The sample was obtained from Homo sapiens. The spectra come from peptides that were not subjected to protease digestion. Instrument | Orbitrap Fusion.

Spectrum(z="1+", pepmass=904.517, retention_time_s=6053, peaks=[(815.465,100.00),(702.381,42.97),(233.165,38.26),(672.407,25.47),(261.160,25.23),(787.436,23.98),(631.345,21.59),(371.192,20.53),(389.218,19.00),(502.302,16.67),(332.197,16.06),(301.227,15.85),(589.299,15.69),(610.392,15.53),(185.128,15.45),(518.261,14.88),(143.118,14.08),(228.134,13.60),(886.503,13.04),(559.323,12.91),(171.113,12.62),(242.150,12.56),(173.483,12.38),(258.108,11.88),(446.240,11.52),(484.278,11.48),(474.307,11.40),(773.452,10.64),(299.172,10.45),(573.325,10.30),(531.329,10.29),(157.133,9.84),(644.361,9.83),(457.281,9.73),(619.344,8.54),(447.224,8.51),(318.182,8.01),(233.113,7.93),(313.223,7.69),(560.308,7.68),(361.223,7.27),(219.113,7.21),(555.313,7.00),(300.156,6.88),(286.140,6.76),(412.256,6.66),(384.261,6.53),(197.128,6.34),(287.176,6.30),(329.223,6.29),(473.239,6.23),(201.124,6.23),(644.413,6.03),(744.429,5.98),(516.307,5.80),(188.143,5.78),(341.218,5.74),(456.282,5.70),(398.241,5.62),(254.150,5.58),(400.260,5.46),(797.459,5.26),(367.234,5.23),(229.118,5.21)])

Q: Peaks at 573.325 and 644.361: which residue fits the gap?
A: The spacing comes out at 71.036. That corresponds to alanine (A), residue mass 71.037.

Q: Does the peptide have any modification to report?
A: No modification to report.

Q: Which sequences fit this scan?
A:
1. FLAGIGLDV	0.99

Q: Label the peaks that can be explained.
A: a_2 = 233.165; b_7 = 672.407; b_2 = 261.160; b_8 = 787.436; b_4 = 389.218; b_5 = 502.302; b_3 = 332.197; internal GIG = 228.134; parent-18 = 886.503; b_6 = 559.323; internal LAG = 242.150; a_5 = 474.307; internal AGIG = 299.172; y_6 = 573.325; a_6 = 531.329; y_7 = 644.361; y_2 = 233.113; a_4 = 361.223; y_6-18 = 555.313; internal GLD = 286.140; a_7 = 644.413; y_5 = 516.307; internal GIGL = 341.218

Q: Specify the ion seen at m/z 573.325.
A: The identity of the m/z 573.325 peak is y_6: the last 6 residues (GIGLDV), charge 1+.

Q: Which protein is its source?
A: Thioredoxin reductase 1, cytoplasmic (TXNRD1, Q16881), residues 358 to 366.